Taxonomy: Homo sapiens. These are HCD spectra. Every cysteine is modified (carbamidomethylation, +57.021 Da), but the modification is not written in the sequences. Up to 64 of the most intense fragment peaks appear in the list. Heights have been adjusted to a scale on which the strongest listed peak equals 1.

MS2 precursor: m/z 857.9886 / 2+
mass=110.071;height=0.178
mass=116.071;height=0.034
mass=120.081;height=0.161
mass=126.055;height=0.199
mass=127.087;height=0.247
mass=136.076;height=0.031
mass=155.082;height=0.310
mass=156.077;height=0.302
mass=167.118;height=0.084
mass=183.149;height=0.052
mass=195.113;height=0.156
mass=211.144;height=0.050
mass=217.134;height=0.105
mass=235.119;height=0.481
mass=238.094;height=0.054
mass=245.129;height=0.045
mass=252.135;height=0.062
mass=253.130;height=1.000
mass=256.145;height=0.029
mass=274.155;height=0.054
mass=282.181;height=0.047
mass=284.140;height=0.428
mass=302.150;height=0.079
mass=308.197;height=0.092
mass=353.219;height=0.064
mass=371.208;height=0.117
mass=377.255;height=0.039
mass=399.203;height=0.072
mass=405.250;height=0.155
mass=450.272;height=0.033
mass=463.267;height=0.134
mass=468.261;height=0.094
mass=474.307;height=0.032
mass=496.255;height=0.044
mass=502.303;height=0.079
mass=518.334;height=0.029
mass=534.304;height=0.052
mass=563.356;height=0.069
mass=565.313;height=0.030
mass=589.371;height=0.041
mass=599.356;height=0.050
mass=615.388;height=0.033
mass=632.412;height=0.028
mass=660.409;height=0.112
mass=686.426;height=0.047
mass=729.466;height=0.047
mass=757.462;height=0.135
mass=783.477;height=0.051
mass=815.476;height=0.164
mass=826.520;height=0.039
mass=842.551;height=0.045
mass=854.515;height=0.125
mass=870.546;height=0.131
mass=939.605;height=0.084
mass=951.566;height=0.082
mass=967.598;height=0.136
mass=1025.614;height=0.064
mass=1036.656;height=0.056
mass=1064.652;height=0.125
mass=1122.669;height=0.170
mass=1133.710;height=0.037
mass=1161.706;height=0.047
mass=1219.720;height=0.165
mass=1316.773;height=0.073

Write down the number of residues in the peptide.
It has 17 residues.

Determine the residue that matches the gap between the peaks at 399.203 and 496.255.
Subtraction gives 97.052, which matches the residue mass of proline (P) (97.053).

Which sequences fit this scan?
GPFPPPPPLPLAAPLPH, almost certain

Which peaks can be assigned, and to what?
| m/z | ion |
|---|---|
| 110.071 | immonium H |
| 120.081 | immonium F |
| 127.087 | a2 |
| 155.082 | b2 |
| 156.077 | y1 |
| 167.118 | internal PP-CO |
| 183.149 | internal PL-CO |
| 195.113 | internal PP |
| 211.144 | internal PL |
| 217.134 | internal PF-CO |
| 235.119 | y2-H2O |
| 245.129 | internal PF |
| 253.130 | y2 |
| 274.155 | a3 |
| 282.181 | internal PLA |
| 284.140 | b3-H2O |
| 302.150 | b3 |
| 308.197 | internal PPL |
| 353.219 | internal PLAA |
| 371.208 | a4 |
| 399.203 | b4 |
| 405.250 | internal PPPL |
| 450.272 | internal PLAAP |
| 463.267 | y4 |
| 468.261 | a5 |
| 496.255 | b5 |
| 502.303 | internal PPPPL |
| 518.334 | internal PPLPL |
| 534.304 | y5 |
| 563.356 | internal PLPLAA |
| 589.371 | internal PPLPLA |
| 599.356 | internal PPPPPL |
| 615.388 | internal PPPLPL |
| 815.476 | y8 |
| 1025.614 | y10 |
| 1122.669 | y11 |
| 1219.720 | y12 |
| 1316.773 | y13 |

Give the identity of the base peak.
m/z 253.130 is due to y2, that is, the last 2 residues (PH), charge 1+.